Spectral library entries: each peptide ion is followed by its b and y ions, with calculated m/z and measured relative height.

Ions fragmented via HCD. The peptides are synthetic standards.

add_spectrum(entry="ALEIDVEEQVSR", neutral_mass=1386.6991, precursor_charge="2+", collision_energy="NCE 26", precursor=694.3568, mz_array=[175.1190, 185.1284, 262.1510, 314.1711, 361.2194, 423.7194, 427.2551, 481.2329, 489.2780, 537.7749, 542.2820, 602.2962, 618.3206, 641.3505, 658.8383, 747.3632, 770.3931, 846.4316, 899.4357, 961.4585, 1027.4943, 1074.5426, 1126.5626, 1203.5852], intensity_array=[5, 59, 16, 67, 8, 1, 11, 2, 12, 4, 11, 6, 25, 6, 2, 59, 3, 33, 1, 100, 2, 51, 2, 31], assignment=["y1", "b2", "y2", "b3", "y3", "y7++", "b4", "y8++", "y4", "y9++", "b5", "y10++", "y5", "b6", "y11++", "y6", "b7", "y7", "b8", "y8", "b9", "y9", "b10", "y10"])

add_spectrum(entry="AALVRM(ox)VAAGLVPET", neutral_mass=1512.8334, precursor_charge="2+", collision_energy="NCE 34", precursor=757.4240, mz_array=[249.1081, 346.1609, 379.2231, 414.7416, 445.2293, 450.2602, 478.7709, 511.3351, 658.3705, 757.4389, 828.4760, 899.5131, 956.5346, 1069.6187, 1168.6871], intensity_array=[8, 100, 2, 3, 4, 2, 3, 3, 1, 3, 3, 3, 22, 19, 32], assignment=["y2", "y3", "b7++", "b8++", "y4", "b9++", "b10++", "b5", "b6", "b7", "b8", "b9", "b10", "b11", "b12"])

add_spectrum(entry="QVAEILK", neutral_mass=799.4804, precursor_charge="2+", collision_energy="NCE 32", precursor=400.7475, mz_array=[147.1128, 228.1343, 260.1969, 287.1840, 373.2809, 428.2140, 502.3235, 573.3607, 654.3821, 672.4291], intensity_array=[82, 5, 75, 4, 45, 3, 32, 100, 1, 8], assignment=["y1", "b2", "y2", "y5++", "y3", "b4", "y4", "y5", "b6", "y6"])

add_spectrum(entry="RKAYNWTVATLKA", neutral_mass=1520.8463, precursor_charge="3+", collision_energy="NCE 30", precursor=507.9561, mz_array=[218.1499, 301.6972, 317.1770, 331.2340, 356.2405, 410.2166, 432.2816, 445.2607, 460.7405, 502.2822, 503.3188, 510.2747, 519.3038, 545.7933, 596.3171, 602.3872, 633.3467, 652.8591, 703.4349, 716.9066, 819.4260, 889.5142, 920.4737, 1019.5421, 1090.5792, 1191.6270], intensity_array=[100, 5, 6, 23, 9, 42, 36, 3, 42, 69, 96, 32, 10, 24, 44, 97, 39, 23, 59, 2, 16, 6, 13, 6, 5, 10], assignment=["y2", "y6++", "b5++", "y3", "b3", "b6++", "y4", "y8++", "b7++", "y9++", "y5", "b8++", "b4", "b9++", "b10++", "y6", "b5", "b11++", "y7", "b12++", "b6", "y8", "b7", "b8", "b9", "b10"])

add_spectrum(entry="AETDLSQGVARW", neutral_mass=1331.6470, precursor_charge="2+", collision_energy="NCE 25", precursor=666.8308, mz_array=[201.0870, 205.0972, 302.1347, 361.1983, 417.1616, 432.2354, 458.7536, 530.2457, 531.3038, 564.7858, 566.7909, 588.3253, 617.2777, 631.3122, 716.3839, 745.3363, 802.3577, 803.4158, 901.4261, 916.4999, 972.4633, 1031.5269, 1128.5643, 1132.5746], intensity_array=[40, 9, 11, 18, 21, 39, 3, 26, 8, 19, 28, 57, 10, 3, 38, 7, 4, 100, 8, 23, 4, 22, 10, 33], assignment=["b2", "y1", "b3", "y2", "b4", "y3", "y8++", "b5", "y4", "b11++", "y10++", "y5", "b6", "y11++", "y6", "b7", "b8", "y7", "b9", "y8", "b10", "y9", "b11", "y10"])

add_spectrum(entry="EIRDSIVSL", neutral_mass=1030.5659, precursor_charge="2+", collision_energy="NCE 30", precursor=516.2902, mz_array=[132.1019, 219.1339, 318.2024, 357.6927, 399.2350, 407.2269, 450.7429, 514.2620, 601.2940, 714.3781, 789.4465, 813.4465, 900.4785], intensity_array=[27, 100, 4, 2, 1, 1, 4, 1, 7, 54, 1, 83, 18], assignment=["y1", "y2", "y3", "b6++", "b3", "b7++", "b8++", "b4", "b5", "b6", "y7", "b7", "b8"])

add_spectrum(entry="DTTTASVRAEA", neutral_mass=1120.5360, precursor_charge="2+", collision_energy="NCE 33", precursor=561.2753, mz_array=[217.0819, 290.1347, 318.1296, 402.7141, 419.1772, 446.2358, 453.2380, 490.2144, 545.3042, 632.3362, 703.3734, 804.4210, 832.4159, 903.4531, 905.4687], intensity_array=[25, 2, 2, 2, 2, 16, 1, 2, 20, 88, 100, 74, 4, 2, 41], assignment=["b2", "y3", "b3", "y8++", "b4", "y4", "y9++", "b5", "y5", "y6", "y7", "y8", "b8", "b9", "y9"])